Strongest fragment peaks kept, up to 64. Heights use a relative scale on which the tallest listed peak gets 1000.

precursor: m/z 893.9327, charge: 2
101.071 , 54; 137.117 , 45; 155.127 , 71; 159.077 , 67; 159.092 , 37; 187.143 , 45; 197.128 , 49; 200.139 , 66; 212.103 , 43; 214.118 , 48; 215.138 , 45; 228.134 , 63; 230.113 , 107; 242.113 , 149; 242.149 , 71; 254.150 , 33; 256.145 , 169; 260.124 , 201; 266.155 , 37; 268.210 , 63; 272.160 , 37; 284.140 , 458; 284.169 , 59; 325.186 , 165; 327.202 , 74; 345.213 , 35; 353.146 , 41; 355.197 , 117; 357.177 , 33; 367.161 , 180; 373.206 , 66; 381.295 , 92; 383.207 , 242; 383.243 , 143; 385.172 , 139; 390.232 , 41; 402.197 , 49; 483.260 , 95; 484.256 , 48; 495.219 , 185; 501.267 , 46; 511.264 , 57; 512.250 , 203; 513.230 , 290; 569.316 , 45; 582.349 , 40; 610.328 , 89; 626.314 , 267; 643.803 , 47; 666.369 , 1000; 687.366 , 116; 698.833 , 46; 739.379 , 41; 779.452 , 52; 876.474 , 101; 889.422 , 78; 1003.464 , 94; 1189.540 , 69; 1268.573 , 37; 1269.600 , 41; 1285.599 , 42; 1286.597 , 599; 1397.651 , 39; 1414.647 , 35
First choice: TGTLQPWNSDSTLNSR(+10)
Assignment confidence: 99%
PTMs: a heavy SILAC label on R16
Formula: C68[13C]6H117N19[15N]4O28
Calculated monoisotopic mass: 1785.8521 Da
Precursor mass error: -0.7 ppm
Intensity explained: 28%
Source protein: Rac GTPase-activating protein 1 (RACGAP1, Q9H0H5)
Protein positions: 249-264
Residues the ladder does not order: T1-G2, S9-D10, S11-N14, S15-R16
Peak labels:
ion	m/z
imm. Q	101.071
b2	159.077
imm. W	159.092
b3-H2O	242.113
y2-H2O	254.150
b3	260.124
y2	272.160
a4	345.213
b4-H2O	355.197
b4	373.206
b5-H2O	483.260
b5	501.267
y11++	643.803
y6	687.366
y12-H2O++	698.833
y8	889.422
y9	1003.464
y10	1189.540
y11-H2O	1268.573
y11	1286.597
y12	1414.647

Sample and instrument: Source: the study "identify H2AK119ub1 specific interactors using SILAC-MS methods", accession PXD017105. Species: Homo sapiens. Sample conditions: strain: HEK293T; material: nuclear extract pull-down; extract: mononucleosome pull-down, in-gel digest; bait: H2AK119ub1 mononucleosome and unmodified H2A mononucleosome mixed. The digestion used trypsin. Note that the data were acquired on Q Exactive with HCD fragmentation.